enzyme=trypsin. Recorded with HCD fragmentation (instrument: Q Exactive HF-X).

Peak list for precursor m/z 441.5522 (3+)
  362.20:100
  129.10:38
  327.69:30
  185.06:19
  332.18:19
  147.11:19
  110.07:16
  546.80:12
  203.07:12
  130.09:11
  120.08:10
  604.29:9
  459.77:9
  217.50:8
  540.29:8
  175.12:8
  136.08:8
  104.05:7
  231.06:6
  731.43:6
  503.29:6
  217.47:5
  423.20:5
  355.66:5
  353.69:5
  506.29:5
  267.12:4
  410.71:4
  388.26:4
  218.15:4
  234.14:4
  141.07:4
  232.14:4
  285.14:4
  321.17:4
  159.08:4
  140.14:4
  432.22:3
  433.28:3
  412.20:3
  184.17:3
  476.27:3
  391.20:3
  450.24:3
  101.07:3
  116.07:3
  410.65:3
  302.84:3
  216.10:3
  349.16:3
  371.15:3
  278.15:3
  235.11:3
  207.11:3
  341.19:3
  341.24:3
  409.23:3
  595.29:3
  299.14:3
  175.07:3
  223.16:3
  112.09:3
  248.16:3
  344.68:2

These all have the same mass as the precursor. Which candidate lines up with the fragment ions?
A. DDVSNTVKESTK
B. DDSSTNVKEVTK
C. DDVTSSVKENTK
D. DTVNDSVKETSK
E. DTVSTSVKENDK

It is B, DDSSTNVKEVTK. A count of matched b and y ions gives 4 for A, 7 for B, 5 for C, 2 for D and 1 for E.

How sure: confident
Peak labels: {"147.11": "y1", "248.16": "y2", "476.27": "y4", "459.77": "y8(2+)", "503.29": "y9(2+)", "546.80": "y10(2+)", "231.06": "b2", "129.10": "y1-H2O", "130.09": "y1-NH3", "116.07": "y2-NH3(2+)", "203.07": "a2"}